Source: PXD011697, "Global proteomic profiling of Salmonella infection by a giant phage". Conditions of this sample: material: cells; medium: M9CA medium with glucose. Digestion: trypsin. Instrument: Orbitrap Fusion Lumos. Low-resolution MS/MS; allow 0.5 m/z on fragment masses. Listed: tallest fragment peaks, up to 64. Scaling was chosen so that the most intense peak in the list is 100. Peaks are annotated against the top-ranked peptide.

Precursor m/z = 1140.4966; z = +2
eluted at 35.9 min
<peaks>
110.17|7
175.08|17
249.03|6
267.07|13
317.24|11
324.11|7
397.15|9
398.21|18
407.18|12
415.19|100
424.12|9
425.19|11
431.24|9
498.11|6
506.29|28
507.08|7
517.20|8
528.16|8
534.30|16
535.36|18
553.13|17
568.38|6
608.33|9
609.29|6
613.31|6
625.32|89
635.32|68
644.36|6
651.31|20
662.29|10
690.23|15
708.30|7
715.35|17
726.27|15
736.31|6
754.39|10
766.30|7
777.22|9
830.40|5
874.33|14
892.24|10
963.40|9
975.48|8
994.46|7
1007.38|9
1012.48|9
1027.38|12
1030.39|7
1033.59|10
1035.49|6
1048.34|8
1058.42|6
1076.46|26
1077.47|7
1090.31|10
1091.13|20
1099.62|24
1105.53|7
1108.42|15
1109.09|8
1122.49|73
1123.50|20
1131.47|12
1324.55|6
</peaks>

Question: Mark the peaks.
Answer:
| m/z | ion |
|---|---|
| 175.08 | y1 |
| 317.24 | y3 |
| 431.24 | y4 |
| 568.38 | y5 |
| 715.35 | y6 |
| 830.40 | y7 |
| 1007.38 | y18^2+ |
| 267.07 | b2 |
| 324.11 | b3 |
| 425.19 | b4 |
| 553.13 | b5 |
| 690.23 | b6 |
| 777.22 | b7 |
| 892.24 | b8 |
| 963.40 | b9 |
| 1076.46 | b10 |
| 249.03 | b2-H2O |
| 407.18 | b4-H2O |
| 874.33 | b8-H2O |
| 1058.42 | b10-H2O |
| 397.15 | a4 |
| 662.29 | a6 |
| 1131.47 | precursor-H2O^2+ |
| 110.17 | Imm-H |
| 1077.47 | b10 13C |

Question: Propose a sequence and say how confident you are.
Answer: EHGTQHSDAILTC[Carbamidomethyl]DM[Oxidation]HNAAR
Posterior probability: 0.99

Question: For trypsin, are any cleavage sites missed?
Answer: Zero.